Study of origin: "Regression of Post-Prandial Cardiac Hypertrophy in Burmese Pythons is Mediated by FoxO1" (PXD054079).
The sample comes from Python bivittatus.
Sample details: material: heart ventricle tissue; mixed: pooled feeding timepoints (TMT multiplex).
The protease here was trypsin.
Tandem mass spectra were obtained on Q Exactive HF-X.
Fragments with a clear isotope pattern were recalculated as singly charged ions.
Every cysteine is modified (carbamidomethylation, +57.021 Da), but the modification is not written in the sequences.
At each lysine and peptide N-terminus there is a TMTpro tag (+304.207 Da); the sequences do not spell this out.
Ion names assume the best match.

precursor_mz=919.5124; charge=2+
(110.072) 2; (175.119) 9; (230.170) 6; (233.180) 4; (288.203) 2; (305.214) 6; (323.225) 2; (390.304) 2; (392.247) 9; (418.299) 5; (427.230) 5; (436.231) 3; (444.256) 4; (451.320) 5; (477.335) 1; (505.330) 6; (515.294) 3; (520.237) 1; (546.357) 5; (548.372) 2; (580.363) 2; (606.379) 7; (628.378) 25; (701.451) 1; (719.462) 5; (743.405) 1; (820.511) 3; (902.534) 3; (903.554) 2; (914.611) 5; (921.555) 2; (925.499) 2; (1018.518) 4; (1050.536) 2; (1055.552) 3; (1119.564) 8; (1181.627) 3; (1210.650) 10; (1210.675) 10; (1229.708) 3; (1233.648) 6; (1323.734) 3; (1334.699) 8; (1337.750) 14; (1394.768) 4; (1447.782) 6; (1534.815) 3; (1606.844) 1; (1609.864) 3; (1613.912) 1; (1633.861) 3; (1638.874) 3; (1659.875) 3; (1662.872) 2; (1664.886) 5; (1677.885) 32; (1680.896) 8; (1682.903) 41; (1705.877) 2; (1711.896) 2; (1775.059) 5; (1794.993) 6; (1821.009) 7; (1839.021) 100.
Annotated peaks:
175.12 y_1 +R
444.26 y_4 +PTA
515.29 y_5 +A
628.38 y_6 +L
743.41 y_7 +D
1018.52 y_10 +TSS
1119.56 y_11 +T
392.25 b_1 +S
505.33 b_2 +L
606.38 b_3 +T
719.46 b_4 +L
820.51 b_5 +T
921.56 b_6 +T
1210.65 b_9 +SSD
1323.73 b_10 +L
1394.77 b_11 +A
427.23 y_4-NH3
701.45 b_4-H2O
903.55 b_6-H2O
477.34 a_2
305.21 whole tag
Putative IDs:
1. SLTLTTSSDLAPTAR: secure
Modifications: only the fixed ones
Calculated mass: 1837.0117 Da
Error: -0.8 ppm
Matched intensity: 26%
Protein: Alpha-2-macroglobulin-like protein 1 (LOC103063139, A0A9F5J6T7)
Taxon: Python bivittatus
Precursor neutral mass: 1837.010 Da